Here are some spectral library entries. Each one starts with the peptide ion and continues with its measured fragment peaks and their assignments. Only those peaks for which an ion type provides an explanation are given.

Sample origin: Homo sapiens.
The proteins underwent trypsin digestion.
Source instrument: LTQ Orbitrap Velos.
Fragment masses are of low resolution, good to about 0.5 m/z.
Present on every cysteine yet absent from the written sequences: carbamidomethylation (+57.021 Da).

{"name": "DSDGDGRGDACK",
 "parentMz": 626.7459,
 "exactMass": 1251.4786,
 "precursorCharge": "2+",
 "mz": [876.43,875.32,760.22,569.59,525.97,490.04,468.42,382.26,318.23,307.17],
 "int": [11,43,14,100,35,17,34,50,12,11],
 "annotation": ["b(9)+i","b(9)","b(8)","y(11)²⁺","y(10)²⁺","b(5)","y(9)²⁺","y(7)²⁺","b(3)","y(2)"]}
Reliability: secure